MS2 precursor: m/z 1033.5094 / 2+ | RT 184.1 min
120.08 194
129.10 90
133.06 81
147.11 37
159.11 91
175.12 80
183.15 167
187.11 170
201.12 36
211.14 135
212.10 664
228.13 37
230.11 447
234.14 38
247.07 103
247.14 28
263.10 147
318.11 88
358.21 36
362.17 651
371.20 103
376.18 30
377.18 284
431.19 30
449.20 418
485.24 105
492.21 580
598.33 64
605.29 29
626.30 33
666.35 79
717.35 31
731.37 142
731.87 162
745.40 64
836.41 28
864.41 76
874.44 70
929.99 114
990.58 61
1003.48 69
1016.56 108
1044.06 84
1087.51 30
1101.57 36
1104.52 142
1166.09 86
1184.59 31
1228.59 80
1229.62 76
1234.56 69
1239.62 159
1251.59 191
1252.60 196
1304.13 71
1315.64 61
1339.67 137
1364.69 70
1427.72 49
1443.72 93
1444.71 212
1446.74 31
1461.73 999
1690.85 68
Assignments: y1 +K = 147.11, y2 +S = 234.14, y3 +H = 371.20, y4 +N = 485.24, y5 +L = 598.33, y6 +F = 745.40, y7 +E = 874.44, y8 +E = 1003.48, y9 +T = 1104.52, y10 +F = 1251.59, y10++ = 626.30, y11 +I = 1364.69, y12 +P = 1461.73, y12++ = 731.37, b2 +[Carbamyl]-SV = 230.11, b3 +F = 377.18, b4 +D = 492.21, b5 +I = 605.29, y1-H2O = 129.10, y9-NH3 = 1087.51, y10-NH3 = 1234.56, y12-H2O = 1443.72, y12-NH3 = 1444.71, y14-H2O++ = 836.41, b2-H2O = 212.10, internal IP-CO = 183.15, internal IP = 211.14, internal LN = 228.13, internal VF = 247.14, internal FD = 263.10, internal PIF = 358.21, internal VFD = 362.17, internal FDI = 376.18, internal PIFTEE = 717.35, Imm-F = 120.08, y12++ M+1 = 731.87, y10 M+1 = 1252.60
Peptide: [Carbamyl]-SVFDIPIFTEEFLNHSK
Probability: 99%
Formula: C96H140N22O29; Calculated mass: 2065.0157 Da; Precursor mass error: -5.5 ppm; Cleavages seen: 15 of 16; Taxon: Homo sapiens; Order not fixed by the main ion series: S1-V2

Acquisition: Material from Homo sapiens was analysed. Recorded for this sample: run type: fraction series; strain: HEK293; material: cells; dose: 1 mg peptide; fraction: 01. Cleaved with trypsin. Fragmented using HCD.